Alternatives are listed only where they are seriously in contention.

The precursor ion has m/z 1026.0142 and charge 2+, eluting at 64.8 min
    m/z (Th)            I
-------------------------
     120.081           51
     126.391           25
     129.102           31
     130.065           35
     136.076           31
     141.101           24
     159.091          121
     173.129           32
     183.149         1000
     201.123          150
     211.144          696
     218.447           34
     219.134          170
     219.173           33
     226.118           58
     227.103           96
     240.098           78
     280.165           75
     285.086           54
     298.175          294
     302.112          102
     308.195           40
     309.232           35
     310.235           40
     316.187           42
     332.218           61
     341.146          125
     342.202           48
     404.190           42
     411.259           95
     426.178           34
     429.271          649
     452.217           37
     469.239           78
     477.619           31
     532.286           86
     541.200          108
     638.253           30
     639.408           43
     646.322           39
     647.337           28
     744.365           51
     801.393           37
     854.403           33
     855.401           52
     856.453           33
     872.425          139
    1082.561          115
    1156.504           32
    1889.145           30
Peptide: (pyro)-QQWDPENKFGAGAPIPLSL
ID confidence: almost certain
Formula: C95H139N23O28
Mass error: -1.0 ppm
Bonds covered: 9 of 18
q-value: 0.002
Residues the ladder does not order: Q1-Q2, E6-F9, G10-A13, P14-I15, S18-L19
Peak assignments:
mz,ion
219.134,y2
332.218,y3
429.271,y4
639.408,y6
240.098,b2
426.178,b3
541.200,b4
638.253,b5
1156.504,b9
201.123,y2-H2O
411.259,y4-H2O
226.118,GAP internal
280.165,PLS-H2O internal
298.175,PLS internal
308.195,PIP internal
341.146,PEN internal
469.239,PENK internal
120.081,immonium F
159.091,immonium W

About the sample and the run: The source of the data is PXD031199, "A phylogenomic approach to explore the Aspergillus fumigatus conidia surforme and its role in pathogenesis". Experimental condition: material: conidial surface peptides (trypsin shaving); medium: potato dextrose agar. The proteins had been digested by trypsin. The instrument in this experiment was Q Exactive HF.